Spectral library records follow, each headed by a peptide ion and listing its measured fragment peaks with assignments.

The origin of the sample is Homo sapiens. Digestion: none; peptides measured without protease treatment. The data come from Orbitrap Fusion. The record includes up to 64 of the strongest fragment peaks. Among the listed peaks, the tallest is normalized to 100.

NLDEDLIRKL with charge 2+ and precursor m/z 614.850
86.095: 2 <immonium L/I>
173.484: 2
183.113: 1
200.140: 5 <a2>
228.135: 1 <b2>
360.105: 1 <internal DED>
416.299: 1 <y3>
529.383: 1 <y4>
642.468: 3 <y5>
757.493: 3 <y6>
870.469: 1
886.537: 4 <y7>
1001.563: 13 <y8>
1114.649: 1 <y9>
1124.631: 1
1211.667: 2
1228.692: 100 <precursor>
Match probability: 99%

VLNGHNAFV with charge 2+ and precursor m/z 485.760
84.081: 3
86.096: 20 <immonium L/I>
87.055: 1 <immonium N>
110.071: 9 <immonium H>
118.086: 11 <y1>
120.081: 21 <immonium F>
140.118: 1
167.093: 1 <internal GH-CO>
173.129: 11
173.484: 2
185.165: 21 <a2>
195.088: 2 <internal GH>
201.124: 3
213.160: 9 <b2>
252.110: 3 <internal HN>
257.197: 5
264.110: 2
265.155: 7 <y2>
291.121: 3
292.105: 1
309.131: 5 <internal NGH>
323.147: 2 <internal HNA>
339.687: 2
373.203: 3
380.168: 2 <internal GHNA>
406.147: 3
416.251: 2
423.174: 6 <internal NGHN>
468.245: 3
477.185: 2
477.253: 1
494.212: 9
516.317: 1
521.283: 1 <b5>
536.259: 1
557.299: 1
557.546: 11
557.796: 6
587.295: 2 <y5>
607.296: 5
613.286: 2
624.254: 1
635.327: 3 <b6>
641.279: 5
644.316: 2 <y6>
678.369: 1 <a7>
688.354: 1 <b7-H2O>
689.339: 2 <b7-NH3>
706.363: 27 <b7>
726.368: 1
728.394: 1
740.349: 6
741.341: 2
754.365: 3
757.408: 1
758.358: 28 <y7>
771.400: 7
808.412: 4
825.437: 32 <a8>
836.405: 6 <b8-NH3>
853.431: 47 <b8>
871.441: 9 <y8>
952.495: 6
970.511: 100 <precursor>
Match probability: 99%

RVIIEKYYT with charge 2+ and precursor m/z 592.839
129.102: 2
136.076: 5 <immonium Y>
239.095: 2
283.130: 1 <y2>
285.010: 4
299.062: 2
355.070: 13
373.080: 2
482.347: 1 <b4>
565.346: 2
575.293: 2
583.394: 2 <a5>
611.389: 5 <b5>
628.415: 3
739.484: 6 <b6>
874.551: 4 <a7>
884.534: 5 <b7-H2O>
902.548: 6 <b7>
1037.615: 5 <a8>
1065.612: 2 <b8>
1184.672: 100 <precursor>
Match probability: 99%

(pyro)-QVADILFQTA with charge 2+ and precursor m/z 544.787
86.097: 48 <immonium L/I>
89.060: 12
97.065: 5
99.045: 8
101.072: 9 <immonium Q>
109.065: 4
120.082: 29 <immonium F>
123.081: 8
133.087: 10
139.076: 4
165.103: 7
167.071: 17
169.087: 6
173.093: 8 <y2-H2O>
179.103: 14
183.114: 34 <a2>
187.073: 18 <internal AD>
191.104: 31 <y2>
200.166: 14
201.125: 15 <internal DI-CO>
211.109: 14 <b2>
213.089: 4
227.177: 4 <internal IL>
229.120: 7 <internal DI>
233.167: 8 <internal LF-CO>
254.152: 10 <a3>
261.162: 6 <internal LF>
276.137: 20 <internal FQ>
281.138: 10
282.147: 28 <b3>
284.127: 12
319.164: 14 <y3>
342.205: 5 <internal DIL>
351.169: 20
369.181: 8 <a4>
377.184: 4 <internal FQT>
389.222: 11 <internal LFQ>
397.175: 100 <b4>
431.196: 7
448.223: 24 <y4-H2O>
466.234: 22 <y4>
482.265: 51 <a5>
490.271: 16 <internal LFQT>
498.817: 6
509.206: 4
509.240: 5
509.277: 4
510.260: 87 <b5>
560.313: 4
561.308: 43 <y5-H2O>
577.339: 5
579.319: 44 <y5>
599.308: 5
601.299: 22
603.267: 5
623.346: 56 <b6>
674.393: 18 <y6-H2O>
692.402: 16 <y6>
770.416: 17 <b7>
789.419: 14 <y7-H2O>
860.458: 16 <y8-H2O>
883.532: 4
999.523: 19 <b9>
1070.561: 12
Match probability: 99%

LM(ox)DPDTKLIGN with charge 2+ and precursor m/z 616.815
86.096: 3 <immonium L/I>
110.071: 1
129.102: 2
173.480: 2
180.102: 7
190.082: 2 <y2>
261.127: 2 <b2>
263.070: 2
376.154: 3 <b3>
429.162: 1 <internal DPDT>
522.276: 1 <b9++>
537.305: 2
555.315: 1 <internal PDTKL>
560.273: 1 <y10++>
584.815: 1 <precursor-CH4SO++>
608.300: 1 <precursor-NH3++>
652.329: 1
668.402: 2 <internal PDTKLI>
689.285: 1 <b6>
783.424: 2
857.475: 6 <y8>
912.453: 1 <b8-H2O>
930.462: 2 <b8>
972.502: 5 <y9>
1043.548: 4 <b9>
1232.623: 100 <precursor>
Match probability: 99%

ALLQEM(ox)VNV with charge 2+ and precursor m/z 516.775
84.045: 8 <immonium E-H2O>
84.081: 7
86.096: 100 <immonium L/I>
87.055: 10 <immonium N>
118.087: 24 <y1>
120.081: 15
129.103: 9
132.102: 10
146.552: 7
146.559: 7
146.568: 8
146.575: 9
146.583: 9
146.590: 15
146.599: 34
146.607: 51
146.633: 19
146.640: 13
146.648: 11
146.656: 9
154.050: 10
157.134: 49 <a2>
185.129: 35 <b2>
185.165: 10
187.108: 9
199.181: 7
203.140: 7
213.160: 9
214.120: 8 <y2-H2O>
215.103: 15 <y2-NH3>
232.130: 25 <y2>
239.090: 7
242.151: 15
259.075: 8
292.241: 44
298.214: 10 <b3>
331.198: 7 <y3>
371.193: 8 <internal LQE>
383.230: 52
388.118: 15
405.144: 8 <internal QEM(ox)>
415.203: 12
426.273: 11 <b4>
444.238: 7
478.235: 8 <y4>
484.244: 7
499.276: 11
502.232: 7
508.766: 8
555.316: 11 <b5>
649.271: 30
702.353: 33 <b6>
708.241: 10
732.326: 8
735.335: 9 <y6>
801.421: 46 <b7>
819.406: 8
831.409: 10
848.419: 9 <y7>
902.437: 7
915.463: 69 <b8>
916.452: 69
1014.537: 31
1032.605: 27
Match probability: 99%